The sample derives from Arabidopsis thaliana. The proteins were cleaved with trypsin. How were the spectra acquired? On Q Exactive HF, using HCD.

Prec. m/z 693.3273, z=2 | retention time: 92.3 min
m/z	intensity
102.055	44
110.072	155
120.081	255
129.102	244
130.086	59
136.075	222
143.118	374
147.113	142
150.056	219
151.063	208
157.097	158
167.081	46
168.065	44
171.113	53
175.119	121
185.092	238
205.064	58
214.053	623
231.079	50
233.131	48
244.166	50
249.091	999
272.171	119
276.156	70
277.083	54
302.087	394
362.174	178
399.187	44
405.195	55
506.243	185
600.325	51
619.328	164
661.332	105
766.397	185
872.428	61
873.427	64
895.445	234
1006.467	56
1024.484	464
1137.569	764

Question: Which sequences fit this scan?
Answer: TM(+15.99)IEEFLTEEK
Assignment confidence: very strong

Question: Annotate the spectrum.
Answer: 102.055 (imm. E); 120.081 (imm. F); 129.102 (y1-H2O); 130.086 (y1-NH3); 147.113 (y1); 185.092 (b2-CH4SO); 231.079 (b2-H2O); 249.091 (b2); 276.156 (y2); 362.174 (b3); 405.195 (y3); 506.243 (y4); 619.328 (y5); 661.332 (precursor-CH4SO²⁺); 766.397 (y6); 895.445 (y7); 1006.467 (y8-H2O); 1024.484 (y8); 1137.569 (y9)

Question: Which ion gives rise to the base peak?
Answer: The peak at m/z 249.091 is b2: the first 2 residues (TM), charge 1+.

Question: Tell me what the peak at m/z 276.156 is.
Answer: It is y2 at m/z 276.156: the last 2 residues (EK), charge 1+.

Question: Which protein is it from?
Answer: Triphosphate tunnel metalloenzyme 3 (TTM3, Q9SIY3), residues 180 to 190; it is shared, with other genes numbering 1.